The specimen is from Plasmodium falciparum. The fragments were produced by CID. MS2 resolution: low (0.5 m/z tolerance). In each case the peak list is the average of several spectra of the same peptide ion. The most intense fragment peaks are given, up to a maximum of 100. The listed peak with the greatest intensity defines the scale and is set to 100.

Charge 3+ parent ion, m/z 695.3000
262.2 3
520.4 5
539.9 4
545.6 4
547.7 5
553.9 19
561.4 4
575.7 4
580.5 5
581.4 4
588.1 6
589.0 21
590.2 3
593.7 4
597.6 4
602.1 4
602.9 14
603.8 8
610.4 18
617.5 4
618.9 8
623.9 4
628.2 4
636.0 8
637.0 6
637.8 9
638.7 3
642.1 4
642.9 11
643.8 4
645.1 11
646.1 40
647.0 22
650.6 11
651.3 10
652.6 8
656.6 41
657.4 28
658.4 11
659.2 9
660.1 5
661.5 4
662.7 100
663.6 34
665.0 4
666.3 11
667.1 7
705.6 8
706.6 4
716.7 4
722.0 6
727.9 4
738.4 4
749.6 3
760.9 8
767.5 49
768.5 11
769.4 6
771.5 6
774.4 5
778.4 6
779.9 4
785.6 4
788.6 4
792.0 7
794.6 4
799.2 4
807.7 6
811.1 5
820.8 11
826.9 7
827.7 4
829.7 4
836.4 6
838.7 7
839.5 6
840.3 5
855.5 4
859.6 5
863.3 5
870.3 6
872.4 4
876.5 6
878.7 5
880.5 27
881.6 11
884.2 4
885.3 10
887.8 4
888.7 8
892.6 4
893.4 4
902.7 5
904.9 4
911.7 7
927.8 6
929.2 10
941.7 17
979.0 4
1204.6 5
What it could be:
- SDINKSDS(ph)NYIDENVYK (tentative)
- SDINKS(ph)DSNYIDENVYK (doubtful)
- SDINKSDSNY(ph)IDENVYK (doubtful)
The doubt is over which residue is modified.
Assignments (best match): 767.5 is y6, 880.5 is y7, 885.3 is y14++, 941.7 is y15++, 666.3 is y16+++, 1204.6 is b10, 602.9 is b10++, 553.9 is b10-H3PO4++, 610.4 is b11-H3PO4++, 650.6 is b11-H2O++, 662.7 is precursor-H3PO4+++, 768.5 is y6 M+1, 881.6 is y7 M+1